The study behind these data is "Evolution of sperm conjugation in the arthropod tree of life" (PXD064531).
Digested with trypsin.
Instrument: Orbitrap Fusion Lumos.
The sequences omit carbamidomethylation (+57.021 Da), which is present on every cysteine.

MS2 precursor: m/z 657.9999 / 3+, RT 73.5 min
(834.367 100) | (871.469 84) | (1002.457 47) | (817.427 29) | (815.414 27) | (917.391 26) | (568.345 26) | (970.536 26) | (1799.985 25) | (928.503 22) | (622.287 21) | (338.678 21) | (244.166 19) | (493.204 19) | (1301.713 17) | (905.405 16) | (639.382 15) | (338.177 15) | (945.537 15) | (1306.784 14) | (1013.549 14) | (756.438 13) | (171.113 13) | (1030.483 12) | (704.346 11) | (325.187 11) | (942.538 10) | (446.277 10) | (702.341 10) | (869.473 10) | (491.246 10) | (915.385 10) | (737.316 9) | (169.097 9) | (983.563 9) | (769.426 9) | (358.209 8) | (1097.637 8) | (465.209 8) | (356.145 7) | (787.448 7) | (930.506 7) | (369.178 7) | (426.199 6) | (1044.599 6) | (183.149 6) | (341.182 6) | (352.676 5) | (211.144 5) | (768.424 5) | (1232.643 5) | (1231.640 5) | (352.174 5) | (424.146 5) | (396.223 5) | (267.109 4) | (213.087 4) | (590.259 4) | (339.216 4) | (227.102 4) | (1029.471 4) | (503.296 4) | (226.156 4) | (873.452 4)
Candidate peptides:
1. KGFIGPGVDVPAPDMGTGEK - 0.99
Elemental formula: C87H138N22O28S; Theoretical neutral mass: 1970.9772 Da; Explained intensity: 42%; Bond coverage: 10 of 19; Protein match: glutamate dehydrogenase [NAD(P)(+)] (g.38280, A0A1B6EWB4); Position in protein: 198-217; Measured neutral mass: 1970.978 Da; Order not shown by the fragments: K1-I4, P6-V8, G16-K20
Peak labels:
y8: 834.367
b9: 871.469
y10: 1002.457
b10: 970.536
y6: 622.287
y9: 905.405
b8: 756.438
internal IGPG: 325.187
a10: 942.538
b4: 446.277
y5: 491.246
y7: 737.316
b2-NH3: 169.097
internal PGVD: 369.178
b5: 503.296